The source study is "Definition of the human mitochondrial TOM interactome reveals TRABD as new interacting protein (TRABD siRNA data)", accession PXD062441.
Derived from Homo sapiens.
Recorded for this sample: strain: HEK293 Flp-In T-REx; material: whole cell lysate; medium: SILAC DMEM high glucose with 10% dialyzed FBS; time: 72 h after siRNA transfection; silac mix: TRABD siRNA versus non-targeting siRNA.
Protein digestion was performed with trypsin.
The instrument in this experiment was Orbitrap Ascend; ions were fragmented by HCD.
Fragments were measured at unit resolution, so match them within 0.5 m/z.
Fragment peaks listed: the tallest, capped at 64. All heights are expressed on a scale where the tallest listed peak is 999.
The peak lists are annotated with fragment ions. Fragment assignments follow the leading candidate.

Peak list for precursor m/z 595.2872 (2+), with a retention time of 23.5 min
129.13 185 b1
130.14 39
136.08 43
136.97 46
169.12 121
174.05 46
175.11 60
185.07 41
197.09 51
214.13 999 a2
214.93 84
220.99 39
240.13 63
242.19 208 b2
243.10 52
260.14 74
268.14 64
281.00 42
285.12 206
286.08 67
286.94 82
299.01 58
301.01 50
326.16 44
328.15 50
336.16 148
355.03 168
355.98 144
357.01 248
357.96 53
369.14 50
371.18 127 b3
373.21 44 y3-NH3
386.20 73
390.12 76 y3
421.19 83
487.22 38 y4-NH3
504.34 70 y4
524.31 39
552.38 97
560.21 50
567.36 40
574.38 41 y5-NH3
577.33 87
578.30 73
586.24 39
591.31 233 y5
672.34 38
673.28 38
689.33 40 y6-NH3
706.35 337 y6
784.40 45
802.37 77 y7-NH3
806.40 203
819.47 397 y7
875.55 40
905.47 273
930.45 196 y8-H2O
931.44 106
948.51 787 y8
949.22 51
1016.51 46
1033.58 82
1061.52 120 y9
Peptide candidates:
* (cam)-ALELDSNNEK - 0.75
Measured neutral mass: 1188.560 Da